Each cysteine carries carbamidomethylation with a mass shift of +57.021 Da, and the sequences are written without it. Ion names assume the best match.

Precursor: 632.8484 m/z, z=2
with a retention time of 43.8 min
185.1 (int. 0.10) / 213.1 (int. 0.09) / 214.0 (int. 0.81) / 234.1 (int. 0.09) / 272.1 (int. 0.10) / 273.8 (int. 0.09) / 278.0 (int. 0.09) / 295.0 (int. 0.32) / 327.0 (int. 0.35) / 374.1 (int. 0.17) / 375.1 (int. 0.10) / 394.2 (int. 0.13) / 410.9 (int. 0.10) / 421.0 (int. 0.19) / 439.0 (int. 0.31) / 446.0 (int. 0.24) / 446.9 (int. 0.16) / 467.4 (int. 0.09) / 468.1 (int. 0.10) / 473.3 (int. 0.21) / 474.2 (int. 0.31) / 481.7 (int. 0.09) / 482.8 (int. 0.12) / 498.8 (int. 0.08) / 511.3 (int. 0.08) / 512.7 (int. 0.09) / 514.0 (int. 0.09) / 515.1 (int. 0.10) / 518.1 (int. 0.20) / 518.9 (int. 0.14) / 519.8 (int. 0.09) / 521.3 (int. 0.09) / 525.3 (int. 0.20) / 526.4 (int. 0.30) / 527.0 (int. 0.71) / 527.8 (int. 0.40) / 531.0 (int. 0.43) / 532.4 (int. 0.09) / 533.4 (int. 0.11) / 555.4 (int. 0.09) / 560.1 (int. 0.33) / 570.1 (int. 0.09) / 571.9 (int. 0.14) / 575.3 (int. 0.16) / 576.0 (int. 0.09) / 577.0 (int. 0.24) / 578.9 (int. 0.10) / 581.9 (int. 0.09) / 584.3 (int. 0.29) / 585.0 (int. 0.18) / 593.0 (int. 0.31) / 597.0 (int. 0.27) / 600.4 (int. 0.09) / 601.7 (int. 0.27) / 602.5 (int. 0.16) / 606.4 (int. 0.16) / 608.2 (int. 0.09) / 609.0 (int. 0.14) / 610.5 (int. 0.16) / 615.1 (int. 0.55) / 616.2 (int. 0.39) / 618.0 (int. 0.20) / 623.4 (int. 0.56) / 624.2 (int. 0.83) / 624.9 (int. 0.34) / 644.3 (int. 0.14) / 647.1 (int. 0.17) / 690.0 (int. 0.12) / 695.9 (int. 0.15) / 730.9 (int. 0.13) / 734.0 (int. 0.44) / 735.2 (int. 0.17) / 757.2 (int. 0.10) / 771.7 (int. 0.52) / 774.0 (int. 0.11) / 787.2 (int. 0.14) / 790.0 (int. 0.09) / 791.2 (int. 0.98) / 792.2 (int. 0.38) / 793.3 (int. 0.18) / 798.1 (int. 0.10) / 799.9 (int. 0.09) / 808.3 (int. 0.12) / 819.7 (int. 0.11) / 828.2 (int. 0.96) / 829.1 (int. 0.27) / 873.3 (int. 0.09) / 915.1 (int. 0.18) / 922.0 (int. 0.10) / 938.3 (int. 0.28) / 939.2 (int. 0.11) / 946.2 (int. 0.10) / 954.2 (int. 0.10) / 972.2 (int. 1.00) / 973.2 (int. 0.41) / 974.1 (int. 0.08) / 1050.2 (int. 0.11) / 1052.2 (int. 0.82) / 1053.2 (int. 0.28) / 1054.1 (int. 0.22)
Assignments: y3 = 374.1, y4 = 473.3, y5 = 560.1, y6 = 647.1, y7 = 734.0, y8 = 791.2, y9 = 938.3, y10 = 1052.2, y10++ = 527.0, b2 = 213.1, b3 = 327.0, b4 = 474.2, b5 = 531.0, b6 = 618.0, b5-NH3 = 514.0, b9-H2O = 873.3, a2 = 185.1, a4 = 446.0, precursor-H2O++ = 623.4, y9 iso1 = 939.2, y10 iso1 = 1053.2
Peptide: IVNFGSSSVNIK
P(correct): 99%
Elemental formula: C56H93N15O18
Calculated monoisotopic mass: 1263.6823 Da
Precursor error: -0.0 ppm
Bond coverage: 8 of 11
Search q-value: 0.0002

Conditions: Cleavage enzyme: trypsin. Precursors were fragmented using CID. The fragment scans are low resolution (about ±0.5 m/z).